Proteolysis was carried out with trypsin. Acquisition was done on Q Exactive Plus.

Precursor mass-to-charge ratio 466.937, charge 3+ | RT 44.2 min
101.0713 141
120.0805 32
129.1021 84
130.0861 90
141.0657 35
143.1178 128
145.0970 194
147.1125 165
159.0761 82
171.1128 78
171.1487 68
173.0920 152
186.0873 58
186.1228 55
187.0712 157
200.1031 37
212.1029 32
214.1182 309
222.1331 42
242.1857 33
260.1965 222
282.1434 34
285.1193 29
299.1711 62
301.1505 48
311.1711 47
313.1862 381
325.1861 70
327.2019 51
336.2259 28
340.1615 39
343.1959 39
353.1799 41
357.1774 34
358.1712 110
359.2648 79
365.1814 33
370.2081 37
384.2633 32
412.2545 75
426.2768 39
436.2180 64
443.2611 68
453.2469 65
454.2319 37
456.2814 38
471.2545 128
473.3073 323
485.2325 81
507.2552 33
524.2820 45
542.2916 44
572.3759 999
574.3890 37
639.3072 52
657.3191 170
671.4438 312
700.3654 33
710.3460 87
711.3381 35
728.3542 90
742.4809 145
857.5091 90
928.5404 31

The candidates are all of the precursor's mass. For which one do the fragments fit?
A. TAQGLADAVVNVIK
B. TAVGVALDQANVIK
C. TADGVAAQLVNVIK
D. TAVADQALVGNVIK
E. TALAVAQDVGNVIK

Option A, TAQGLADAVVNVIK.

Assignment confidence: 0.99
Explained peaks: 147.1125 y1 | 260.1965 y2 | 359.2648 y3 | 473.3073 y4 | 572.3759 y5 | 671.4438 y6 | 336.2259 y6++ | 742.4809 y7 | 857.5091 y8 | 928.5404 y9 | 173.0920 b2 | 301.1505 b3 | 358.1712 b4 | 471.2545 b5 | 542.2916 b6 | 657.3191 b7 | 728.3542 b8 | 129.1021 y1-H2O | 130.0861 y1-NH3 | 242.1857 y2-H2O | 456.2814 y4-NH3 | 340.1615 b4-H2O | 453.2469 b5-H2O | 454.2319 b5-NH3 | 524.2820 b6-H2O | 639.3072 b7-H2O | 710.3460 b8-H2O | 145.0970 a2 | 443.2611 a5 | 700.3654 a8 | 143.1178 int(GL-CO) | 159.0761 int(AD-CO) | 171.1128 int(GL) | 186.0873 int(QG) | 186.1228 int(VN-CO) | 187.0712 int(AD) | 200.1031 int(AQ) | 214.1182 int(VN) | 299.1711 int(QGL) | 313.1862 int(VVN) | 327.2019 int(NVI) | 357.1774 int(GLAD) | 370.2081 int(AQGL) | 412.2545 int(VVNV) | 101.0713 Imm-Q